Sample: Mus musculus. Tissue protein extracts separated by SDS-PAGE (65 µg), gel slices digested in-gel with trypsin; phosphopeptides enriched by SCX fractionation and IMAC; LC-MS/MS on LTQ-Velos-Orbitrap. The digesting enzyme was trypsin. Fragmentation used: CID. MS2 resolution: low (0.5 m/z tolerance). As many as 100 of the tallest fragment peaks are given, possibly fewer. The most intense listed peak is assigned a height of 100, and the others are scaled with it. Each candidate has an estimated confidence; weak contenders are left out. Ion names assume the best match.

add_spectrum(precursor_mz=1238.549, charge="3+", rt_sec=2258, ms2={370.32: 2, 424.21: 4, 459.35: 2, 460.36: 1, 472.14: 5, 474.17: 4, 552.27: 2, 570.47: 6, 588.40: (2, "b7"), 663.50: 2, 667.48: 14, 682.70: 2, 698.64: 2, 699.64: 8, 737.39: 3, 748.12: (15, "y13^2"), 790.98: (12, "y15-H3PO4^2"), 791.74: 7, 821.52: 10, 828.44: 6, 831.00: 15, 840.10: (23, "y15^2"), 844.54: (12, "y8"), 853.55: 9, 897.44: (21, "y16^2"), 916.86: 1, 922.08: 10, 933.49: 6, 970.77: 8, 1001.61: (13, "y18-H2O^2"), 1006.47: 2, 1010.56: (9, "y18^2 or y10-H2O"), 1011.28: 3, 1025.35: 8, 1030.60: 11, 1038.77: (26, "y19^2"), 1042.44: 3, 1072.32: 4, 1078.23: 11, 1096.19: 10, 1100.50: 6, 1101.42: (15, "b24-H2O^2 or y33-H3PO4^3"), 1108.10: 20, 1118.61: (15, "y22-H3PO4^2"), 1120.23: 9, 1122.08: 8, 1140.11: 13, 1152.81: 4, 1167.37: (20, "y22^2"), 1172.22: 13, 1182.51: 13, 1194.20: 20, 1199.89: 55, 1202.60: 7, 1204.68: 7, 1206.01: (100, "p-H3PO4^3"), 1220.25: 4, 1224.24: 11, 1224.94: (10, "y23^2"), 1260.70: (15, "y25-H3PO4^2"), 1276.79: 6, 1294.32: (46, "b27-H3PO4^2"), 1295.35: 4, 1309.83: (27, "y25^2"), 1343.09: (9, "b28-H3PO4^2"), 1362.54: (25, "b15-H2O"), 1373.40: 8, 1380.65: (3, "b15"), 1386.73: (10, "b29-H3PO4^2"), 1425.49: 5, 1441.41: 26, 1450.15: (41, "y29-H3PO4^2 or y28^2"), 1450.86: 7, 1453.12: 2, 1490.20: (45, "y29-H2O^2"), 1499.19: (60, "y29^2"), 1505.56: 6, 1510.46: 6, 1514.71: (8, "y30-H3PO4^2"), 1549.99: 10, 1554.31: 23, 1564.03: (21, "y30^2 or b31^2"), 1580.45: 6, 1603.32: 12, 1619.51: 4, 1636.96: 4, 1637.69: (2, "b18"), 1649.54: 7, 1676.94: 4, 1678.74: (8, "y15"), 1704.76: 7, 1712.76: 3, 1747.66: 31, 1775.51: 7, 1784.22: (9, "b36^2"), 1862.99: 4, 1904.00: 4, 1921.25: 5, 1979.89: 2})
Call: SGIGTGDEPGPQGLNGEAGPEDPSRET(ph)PSQENGPTAK, low, 50%; else SGIGTGDEPGPQGLNGEAGPEDPSRETPS(ph)QENGPTAK, very low, 20%; else SGIGTGDEPGPQGLNGEAGPEDPSRETPSQENGPT(ph)AK, very low, 15%; else SGIGTGDEPGPQGLNGEAGPEDPS(ph)RETPSQENGPTAK, very low, 15%
Protein's organism: Mus musculus